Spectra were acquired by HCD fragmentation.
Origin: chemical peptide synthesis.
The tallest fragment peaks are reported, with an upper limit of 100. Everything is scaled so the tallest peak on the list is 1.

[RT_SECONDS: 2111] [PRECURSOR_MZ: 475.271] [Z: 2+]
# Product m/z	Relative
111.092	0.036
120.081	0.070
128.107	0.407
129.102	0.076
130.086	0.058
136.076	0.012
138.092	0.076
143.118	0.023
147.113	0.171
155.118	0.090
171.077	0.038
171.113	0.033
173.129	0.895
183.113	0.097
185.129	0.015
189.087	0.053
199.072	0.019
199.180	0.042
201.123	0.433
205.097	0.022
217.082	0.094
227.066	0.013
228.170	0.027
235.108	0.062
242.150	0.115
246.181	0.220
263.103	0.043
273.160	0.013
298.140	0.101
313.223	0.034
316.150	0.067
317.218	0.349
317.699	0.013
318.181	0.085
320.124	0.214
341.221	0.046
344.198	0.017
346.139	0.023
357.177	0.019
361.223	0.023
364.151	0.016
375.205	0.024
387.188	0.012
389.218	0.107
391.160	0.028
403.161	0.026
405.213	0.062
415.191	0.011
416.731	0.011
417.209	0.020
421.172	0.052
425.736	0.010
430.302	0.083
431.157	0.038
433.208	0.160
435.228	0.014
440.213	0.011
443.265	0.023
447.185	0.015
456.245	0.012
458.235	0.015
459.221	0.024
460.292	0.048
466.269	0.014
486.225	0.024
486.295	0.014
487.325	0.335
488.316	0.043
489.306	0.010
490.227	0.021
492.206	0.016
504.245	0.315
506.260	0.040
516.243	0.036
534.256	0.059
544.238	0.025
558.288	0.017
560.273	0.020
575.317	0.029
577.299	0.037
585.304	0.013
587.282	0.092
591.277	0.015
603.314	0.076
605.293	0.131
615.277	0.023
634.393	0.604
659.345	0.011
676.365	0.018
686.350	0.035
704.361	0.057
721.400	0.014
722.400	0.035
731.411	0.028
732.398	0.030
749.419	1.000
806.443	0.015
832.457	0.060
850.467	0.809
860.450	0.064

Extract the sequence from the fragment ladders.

The neutral mass calculated from the precursor m/z 475.271 and charge 2+ is 948.527 Da.

With water plus a proton (19.018) as the starting point, the y ladder from the C-terminus reads:
y1 147.113: +128.095 = K
y2 246.181: +99.068 = V
y3 317.218: +71.037 = A
y4 430.302: +113.084 = L/I
y5 487.325: +57.023 = G
y6 634.393: +147.068 = F
y7 749.419: +115.026 = D
y8 850.467: +101.048 = T
Going from the last y ion to the whole peptide (MH+): 99.07 = V

Reading from the N-terminal end, the b series starts at a proton (1.007):
b2 201.123: +200.116 = a gap that fits L/I + S, or T + V (order open)
b3 316.150: +115.027 = D
b 704.361: +388.211 = a gap, not read here
(MH+ - H2O) less the final b ion: 227.16 = a gap that fits K + V (order open)

The peptide VTDFGLAVK is the match, with a theoretical mass of 948.528 Da. The ladders do not distinguish L from I.

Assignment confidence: near certain
Fragment matches: y7 = 749.419 | a2 = 173.129 | y8 = 850.467 | y6 = 634.393 | b2 = 201.123 | y3 = 317.218 | y5 = 487.325 | y2 = 246.181 | internal DFG = 320.124 | y1 = 147.113 | internal DFGL = 433.208 | internal GLA = 242.150 | internal FGLA = 389.218 | b3-H2O = 298.140 | b2-H2O = 183.113 | internal TD = 217.082 | internal FGL = 318.181 | y4 = 430.302 | y1-H2O = 129.102 | imm(F) = 120.081 | b3 = 316.150 | internal DF-CO = 235.108 | y8-H2O = 832.457 | y1-NH3 = 130.086 | b7 = 704.361 | internal TD-CO = 189.087 | internal TDFG = 421.172 | internal GLAV = 341.221 | internal DF = 263.103 | b7-H2O = 686.350 | internal GL = 171.113 | y7-NH3 = 732.398 | y7-H2O = 731.411 | y2-H2O = 228.170 | internal GL-CO = 143.118 | internal TDF-H2O = 346.139 | internal FG = 205.097 | internal TD-H2O = 199.072 | a7 = 676.365 | internal TDF = 364.151 | internal LA = 185.129 | prec-H2O^2+ = 466.269 | y6^2+ = 317.699 | y8-H2O^2+ = 416.731 | y8^2+ = 425.736